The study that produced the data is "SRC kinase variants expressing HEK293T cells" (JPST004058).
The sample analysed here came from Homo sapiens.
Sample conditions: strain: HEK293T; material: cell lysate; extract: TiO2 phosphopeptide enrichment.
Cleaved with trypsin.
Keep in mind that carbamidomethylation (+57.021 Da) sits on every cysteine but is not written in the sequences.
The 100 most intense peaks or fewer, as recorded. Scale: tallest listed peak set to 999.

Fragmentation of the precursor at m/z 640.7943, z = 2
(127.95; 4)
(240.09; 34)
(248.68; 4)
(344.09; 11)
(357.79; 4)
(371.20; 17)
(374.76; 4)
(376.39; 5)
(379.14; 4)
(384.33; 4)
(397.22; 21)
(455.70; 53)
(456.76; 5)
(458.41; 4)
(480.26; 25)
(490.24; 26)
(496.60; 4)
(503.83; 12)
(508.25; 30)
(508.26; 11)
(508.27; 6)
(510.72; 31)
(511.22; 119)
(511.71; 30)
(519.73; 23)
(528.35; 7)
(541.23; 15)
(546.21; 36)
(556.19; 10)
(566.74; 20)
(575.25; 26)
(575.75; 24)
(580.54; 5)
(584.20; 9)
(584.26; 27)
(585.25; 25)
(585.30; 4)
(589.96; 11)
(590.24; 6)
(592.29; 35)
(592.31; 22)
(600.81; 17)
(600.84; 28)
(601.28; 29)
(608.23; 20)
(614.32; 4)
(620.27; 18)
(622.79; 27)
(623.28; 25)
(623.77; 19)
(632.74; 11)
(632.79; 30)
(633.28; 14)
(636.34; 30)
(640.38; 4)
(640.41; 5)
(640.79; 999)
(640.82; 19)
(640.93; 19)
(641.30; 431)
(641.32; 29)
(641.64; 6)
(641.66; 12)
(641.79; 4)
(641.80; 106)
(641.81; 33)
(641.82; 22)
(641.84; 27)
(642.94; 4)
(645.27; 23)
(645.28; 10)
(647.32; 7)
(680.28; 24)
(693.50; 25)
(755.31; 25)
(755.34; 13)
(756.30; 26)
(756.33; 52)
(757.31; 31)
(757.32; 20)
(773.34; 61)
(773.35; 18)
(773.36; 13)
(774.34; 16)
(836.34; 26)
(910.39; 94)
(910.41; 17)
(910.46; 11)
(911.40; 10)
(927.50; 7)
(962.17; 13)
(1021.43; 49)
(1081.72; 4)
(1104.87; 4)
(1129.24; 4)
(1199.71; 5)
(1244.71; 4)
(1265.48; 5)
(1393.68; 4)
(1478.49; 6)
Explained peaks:
455.70 → y7 2+
490.24 → b4-H2O
508.25 → b4
511.22 → y8-NH3 2+
511.71 → y8-NH3 2+ 13C
519.73 → y8 2+
546.21 → y4
575.25 → y9-H2O 2+
575.75 → y9-H2O 2+ 13C
584.26 → y9 2+
608.23 → int HQVY[Phospho]
640.79 → precursor 2+
641.30 → precursor 2+ 13C
645.27 → y5
756.30 → y6-NH3
773.34 → y6
774.34 → y6 13C
910.39 → y7
911.40 → y7 13C
1021.43 → y8-NH3
Sequences that fit:
* LEQHQVY[Phospho]GAR (0.99)
Modifications: phosphorylation on Y7; Chemical formula: C52H82N17O19P; Theoretical neutral mass: 1279.5711 Da; Cleavages seen: 6 of 9; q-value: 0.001; Protein match: Rho GTPase-activating protein 32 (ARHGAP32, A7KAX9); Location: 1514-1523; Species: Homo sapiens; Order not shown by the fragments: Y7-R10